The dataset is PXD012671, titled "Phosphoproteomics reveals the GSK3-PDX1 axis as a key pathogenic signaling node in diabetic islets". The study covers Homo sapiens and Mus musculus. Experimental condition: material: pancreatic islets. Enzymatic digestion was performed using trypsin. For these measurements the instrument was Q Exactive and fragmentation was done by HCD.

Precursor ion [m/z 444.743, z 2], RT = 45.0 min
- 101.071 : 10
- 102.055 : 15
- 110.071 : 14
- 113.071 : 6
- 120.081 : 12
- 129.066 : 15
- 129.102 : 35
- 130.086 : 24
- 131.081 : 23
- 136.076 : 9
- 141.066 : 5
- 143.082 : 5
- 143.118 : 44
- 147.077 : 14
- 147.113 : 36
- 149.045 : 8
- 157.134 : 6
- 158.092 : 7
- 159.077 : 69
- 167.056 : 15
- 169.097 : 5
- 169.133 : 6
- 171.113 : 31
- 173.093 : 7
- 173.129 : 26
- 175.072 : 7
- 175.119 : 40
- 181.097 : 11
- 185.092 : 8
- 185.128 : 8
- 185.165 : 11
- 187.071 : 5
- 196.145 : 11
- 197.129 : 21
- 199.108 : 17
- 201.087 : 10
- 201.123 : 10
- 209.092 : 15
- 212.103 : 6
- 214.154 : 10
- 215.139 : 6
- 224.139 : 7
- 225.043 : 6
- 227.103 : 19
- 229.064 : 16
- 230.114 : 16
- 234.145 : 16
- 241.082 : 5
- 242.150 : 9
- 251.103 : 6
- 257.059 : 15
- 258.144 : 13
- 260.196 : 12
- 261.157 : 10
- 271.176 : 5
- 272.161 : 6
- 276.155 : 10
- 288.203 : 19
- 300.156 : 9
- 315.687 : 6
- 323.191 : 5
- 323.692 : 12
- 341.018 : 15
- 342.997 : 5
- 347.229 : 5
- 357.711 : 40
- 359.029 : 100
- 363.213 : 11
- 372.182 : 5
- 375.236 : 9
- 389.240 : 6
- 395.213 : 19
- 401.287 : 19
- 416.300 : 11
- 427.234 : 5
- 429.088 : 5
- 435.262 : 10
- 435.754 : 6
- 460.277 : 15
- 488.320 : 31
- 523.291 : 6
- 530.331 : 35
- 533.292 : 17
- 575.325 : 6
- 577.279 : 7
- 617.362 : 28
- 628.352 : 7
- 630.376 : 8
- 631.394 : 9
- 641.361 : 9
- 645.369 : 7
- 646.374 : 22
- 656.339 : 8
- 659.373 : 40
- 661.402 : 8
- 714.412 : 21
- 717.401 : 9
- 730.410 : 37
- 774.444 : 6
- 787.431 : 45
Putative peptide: TGAQ[Deamidated]ELLR (99%)
Formula: C37H65N11O14 | Calculated mass: 887.4712 Da | Share of listed intensity explained: 26% | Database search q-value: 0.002
Fragment matches: 175.119 y1+; 288.203 y2+; 401.287 y3+; 530.331 y4+; 659.373 y5+; 730.410 y6+; 787.431 y7+; 159.077 b2+; 230.114 b3+; 158.092 y1-NH3+; 271.176 y2-NH3+; 641.361 y5-H2O+; 141.066 b2-H2O+; 212.103 b3-H2O+; 131.081 a2+; 102.055 Imm-E